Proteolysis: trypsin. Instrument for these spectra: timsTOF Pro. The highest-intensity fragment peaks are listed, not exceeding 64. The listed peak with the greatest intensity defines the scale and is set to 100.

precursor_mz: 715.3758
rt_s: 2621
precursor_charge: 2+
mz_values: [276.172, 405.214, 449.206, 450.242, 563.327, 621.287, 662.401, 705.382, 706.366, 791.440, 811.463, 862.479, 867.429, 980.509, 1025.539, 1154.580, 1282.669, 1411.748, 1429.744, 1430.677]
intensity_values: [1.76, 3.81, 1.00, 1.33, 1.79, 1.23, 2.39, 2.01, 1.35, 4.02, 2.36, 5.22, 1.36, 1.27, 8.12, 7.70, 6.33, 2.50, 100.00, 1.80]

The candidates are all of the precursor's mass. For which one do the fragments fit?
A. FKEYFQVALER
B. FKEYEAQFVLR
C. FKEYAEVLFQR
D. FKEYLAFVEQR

Select C (FKEYAEVLFQR). How many b and y ions match? 6 for A, 7 for B, 12 for C and 7 for D.

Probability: 99%
Peak labels:
276.172,b2
405.214,b3
450.242,y3
563.327,y4
662.401,y5
706.366,p-18^2+
791.440,y6
862.479,y7
867.429,b7
980.509,b8
1025.539,y8
1154.580,y9
1282.669,y10
1429.744,p